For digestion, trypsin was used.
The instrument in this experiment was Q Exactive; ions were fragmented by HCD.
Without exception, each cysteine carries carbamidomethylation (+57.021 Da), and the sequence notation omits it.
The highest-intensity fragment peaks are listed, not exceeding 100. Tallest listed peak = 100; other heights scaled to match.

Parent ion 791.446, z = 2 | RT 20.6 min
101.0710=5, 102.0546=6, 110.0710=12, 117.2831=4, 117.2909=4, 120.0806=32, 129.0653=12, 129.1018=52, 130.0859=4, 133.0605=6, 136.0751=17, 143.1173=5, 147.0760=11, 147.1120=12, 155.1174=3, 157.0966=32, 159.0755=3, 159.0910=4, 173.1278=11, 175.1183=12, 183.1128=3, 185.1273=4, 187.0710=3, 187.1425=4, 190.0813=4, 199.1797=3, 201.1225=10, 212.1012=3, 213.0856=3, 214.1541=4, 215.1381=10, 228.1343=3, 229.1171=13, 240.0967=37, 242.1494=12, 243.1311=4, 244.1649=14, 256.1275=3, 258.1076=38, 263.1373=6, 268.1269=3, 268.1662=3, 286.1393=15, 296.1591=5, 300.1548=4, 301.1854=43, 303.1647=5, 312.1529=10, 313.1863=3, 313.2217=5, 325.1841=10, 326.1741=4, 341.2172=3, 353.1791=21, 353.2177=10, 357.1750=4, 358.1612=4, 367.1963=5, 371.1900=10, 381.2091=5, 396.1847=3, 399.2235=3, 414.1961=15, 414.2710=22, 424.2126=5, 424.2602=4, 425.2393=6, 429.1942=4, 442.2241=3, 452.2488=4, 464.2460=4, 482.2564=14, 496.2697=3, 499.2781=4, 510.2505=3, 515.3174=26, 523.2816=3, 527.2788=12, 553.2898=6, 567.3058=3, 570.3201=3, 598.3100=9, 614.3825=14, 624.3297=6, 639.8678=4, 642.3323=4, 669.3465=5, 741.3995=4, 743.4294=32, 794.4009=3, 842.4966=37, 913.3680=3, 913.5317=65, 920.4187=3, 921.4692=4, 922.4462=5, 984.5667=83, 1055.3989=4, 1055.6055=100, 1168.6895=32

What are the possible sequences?
GVEQLAAAVEVTLGPK (secure, 99%)

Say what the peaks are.
101.0710 immonium Q, 102.0546 immonium E, 129.1018 a2, 130.0859 y1-NH3, 147.1120 y1, 157.0966 b2, 173.1278 int VT-CO, 183.1128 int VT-H2O, 185.1273 int LA, 187.1425 int TL-CO, 201.1225 int VT, 214.1541 int QL-CO, 215.1381 int TL, 229.1171 int VE, 240.0967 int EQ-H2O, 242.1494 int QL, 244.1649 y2, 258.1076 int EQ, 268.1269 b3-H2O, 268.1662 int LGP, 286.1393 b3, 300.1548 int AVE, 301.1854 y3, 313.1863 int QLA, 353.1791 int EQL-H2O, 357.1750 int VEQ, 371.1900 int EQL, 396.1847 b4-H2O, 399.2235 int AVEV, 414.1961 b4, 414.2710 y4, 510.2505 b5-NH3, 515.3174 y5, 527.2788 b5, 570.3201 a6, 598.3100 b6, 614.3825 y6, 639.8678 y13-H2O^2, 669.3465 b7, 743.4294 y7, 842.4966 y8, 913.5317 y9, 984.5667 y10, 1055.6055 y11, 1168.6895 y12

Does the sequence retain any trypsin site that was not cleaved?
No.

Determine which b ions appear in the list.
b2, b3, b4, b5, b6 and b7.